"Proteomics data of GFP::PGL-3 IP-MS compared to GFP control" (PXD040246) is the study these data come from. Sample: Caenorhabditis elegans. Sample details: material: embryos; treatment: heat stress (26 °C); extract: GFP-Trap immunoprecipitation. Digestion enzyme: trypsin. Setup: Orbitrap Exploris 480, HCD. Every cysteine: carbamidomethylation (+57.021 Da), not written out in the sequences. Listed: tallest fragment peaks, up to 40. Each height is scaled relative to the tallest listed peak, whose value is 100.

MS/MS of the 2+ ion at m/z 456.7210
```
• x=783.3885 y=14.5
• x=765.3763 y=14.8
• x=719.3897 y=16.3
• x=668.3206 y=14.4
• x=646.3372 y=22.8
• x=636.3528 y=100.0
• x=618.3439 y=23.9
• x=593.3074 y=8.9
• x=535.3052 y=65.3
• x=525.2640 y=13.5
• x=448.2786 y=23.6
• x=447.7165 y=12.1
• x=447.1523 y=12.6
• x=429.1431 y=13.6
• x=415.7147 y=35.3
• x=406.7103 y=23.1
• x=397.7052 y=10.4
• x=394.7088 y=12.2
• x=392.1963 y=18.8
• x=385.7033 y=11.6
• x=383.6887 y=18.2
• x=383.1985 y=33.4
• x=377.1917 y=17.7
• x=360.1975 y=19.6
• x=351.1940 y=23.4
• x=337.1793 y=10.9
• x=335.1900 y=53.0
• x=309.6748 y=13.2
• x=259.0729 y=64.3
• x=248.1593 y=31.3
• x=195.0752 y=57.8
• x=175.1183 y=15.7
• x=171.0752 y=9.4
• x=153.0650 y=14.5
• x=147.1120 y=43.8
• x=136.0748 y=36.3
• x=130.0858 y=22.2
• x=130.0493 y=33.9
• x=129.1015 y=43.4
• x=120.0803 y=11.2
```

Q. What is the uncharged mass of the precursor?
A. The expression (m/z − 1.00728) × 2 evaluates to 911.427 Da.

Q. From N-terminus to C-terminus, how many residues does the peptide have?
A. Number of residues: 8.

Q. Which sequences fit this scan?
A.
#1 [+42.0106]-SM[+15.9949]TSLSTK [confident, 99%]

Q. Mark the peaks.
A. y(1)-H2O = 129.1015, b(1) = 130.0493, y(1)-NH3 = 130.0858, y(1) = 147.1120, y(2) = 248.1593, b(2)-H2O = 259.0729, y(6)-H2O++ = 309.6748, y(3) = 335.1900, y(7)-CH4SO++ = 360.1975, y(7)++ = 392.1963, b(4)-H2O = 447.1523, p-H2O++ = 447.7165, y(4) = 448.2786, y(5) = 535.3052, y(6)-H2O = 618.3439, y(6) = 636.3528, y(7)-CH4SO = 719.3897, y(7)-H2O = 765.3763, y(7) = 783.3885

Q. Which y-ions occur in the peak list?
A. y1, y2, y3, y4, y5, y6 and y7.